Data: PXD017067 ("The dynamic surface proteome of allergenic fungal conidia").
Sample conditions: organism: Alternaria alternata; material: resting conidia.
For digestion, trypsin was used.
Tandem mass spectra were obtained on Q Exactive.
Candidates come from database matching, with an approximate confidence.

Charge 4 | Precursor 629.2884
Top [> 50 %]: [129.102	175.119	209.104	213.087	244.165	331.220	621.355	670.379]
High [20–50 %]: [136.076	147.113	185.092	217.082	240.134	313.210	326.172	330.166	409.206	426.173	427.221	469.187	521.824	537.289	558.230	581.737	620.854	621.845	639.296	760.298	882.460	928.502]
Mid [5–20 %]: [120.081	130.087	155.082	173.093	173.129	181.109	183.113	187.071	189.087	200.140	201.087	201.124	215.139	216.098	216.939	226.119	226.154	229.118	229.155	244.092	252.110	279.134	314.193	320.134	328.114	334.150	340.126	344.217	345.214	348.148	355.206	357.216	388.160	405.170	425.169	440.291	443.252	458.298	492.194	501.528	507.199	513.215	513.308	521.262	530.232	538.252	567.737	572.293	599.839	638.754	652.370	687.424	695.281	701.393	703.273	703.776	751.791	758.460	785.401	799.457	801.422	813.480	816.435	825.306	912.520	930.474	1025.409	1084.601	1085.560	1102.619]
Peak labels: {"y1+ +K": 147.113, "y2+ +P": 244.165, "y3+ +T": 345.214, "y4+ +L": 458.298, "y6+ +PD": 670.379, "y7+ +D": 785.401, "y8+ +P": 882.460, "b2+ +HA": 209.104, "b5+ +EGY": 558.230, "b6+ +H": 695.281, "b6++": 348.148, "b7++ +N": 405.170, "b9+ +SE": 1025.409, "b9++": 513.215, "b10++ +H": 581.737, "b10+++": 388.160, "b11++ +N": 638.754, "b11+++": 426.173, "b12++ +E": 703.273, "b12+++": 469.187, "b13++ +N": 760.298, "b13+++": 507.199, "y1-H2O+": 129.102, "y1-NH3+": 130.087, "y2-H2O+": 226.154, "y4-H2O+": 440.291, "y6-H2O+": 652.370, "b3-H2O+": 320.134, "b13-NH3++": 751.791, "a2+": 181.109, "a5+": 530.232, "int IPD": 326.172, "int DPD": 328.114, "int DLT": 330.166, "int PDPD": 425.169, "int PDLT": 427.221, "int PDPDL": 538.252, "int PDPDLT": 639.296, "imm Y": 136.076, "b12++ isotope": 703.776}
Call: HAEGYHNSEHNENIPDPDLTPK - 0.99
Modified residues: none
Formula: C107H156N32O39
Precursor error: +1.5 ppm
Matched intensity: 45%
Bonds covered: 16 of 21
Observed mass: 2513.124 Da
Order not shown by the fragments: H1-A2, E3-Y5, S8-E9, P17-D18